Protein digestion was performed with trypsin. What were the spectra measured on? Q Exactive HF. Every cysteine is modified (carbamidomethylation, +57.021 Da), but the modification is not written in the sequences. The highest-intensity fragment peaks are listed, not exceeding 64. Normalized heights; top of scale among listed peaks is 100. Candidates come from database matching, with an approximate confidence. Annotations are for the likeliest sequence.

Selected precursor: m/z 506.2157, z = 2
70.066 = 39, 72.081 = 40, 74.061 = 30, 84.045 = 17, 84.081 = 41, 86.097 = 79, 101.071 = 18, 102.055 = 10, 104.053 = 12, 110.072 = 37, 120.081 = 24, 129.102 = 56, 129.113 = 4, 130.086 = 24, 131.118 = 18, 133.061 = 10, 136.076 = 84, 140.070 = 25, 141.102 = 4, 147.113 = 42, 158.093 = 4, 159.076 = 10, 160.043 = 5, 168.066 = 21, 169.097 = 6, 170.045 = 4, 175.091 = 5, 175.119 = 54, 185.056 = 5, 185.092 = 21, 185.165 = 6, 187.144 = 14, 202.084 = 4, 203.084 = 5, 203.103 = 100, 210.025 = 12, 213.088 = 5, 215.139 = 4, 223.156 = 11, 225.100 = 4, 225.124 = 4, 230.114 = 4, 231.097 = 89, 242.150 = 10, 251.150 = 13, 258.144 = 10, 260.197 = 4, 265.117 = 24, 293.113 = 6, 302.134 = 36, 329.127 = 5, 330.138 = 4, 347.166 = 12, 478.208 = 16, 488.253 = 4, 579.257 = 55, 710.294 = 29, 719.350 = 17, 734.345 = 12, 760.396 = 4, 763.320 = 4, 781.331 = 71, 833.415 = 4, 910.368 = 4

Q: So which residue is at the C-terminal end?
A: It is arginine (R).

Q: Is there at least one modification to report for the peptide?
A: The answer is no.

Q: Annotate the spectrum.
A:
y1+	175.119
y3+	347.166
y4+	478.208
y5+	579.257
y6+	710.294
y7+	781.331
y8+	910.368
b2+	231.097
b3+	302.134
y1-NH3+	158.093
y3-NH3+	330.138
y7-H2O+	763.320
b2-H2O+	213.088
a1+	74.061
a2+	203.103
imm(E-H2O)	84.045
imm(E)	102.055
imm(M)	104.053
imm(R)	129.113

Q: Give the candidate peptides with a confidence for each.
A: {"TEAMTMGDR": "secure"}

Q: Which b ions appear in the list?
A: b2 and b3.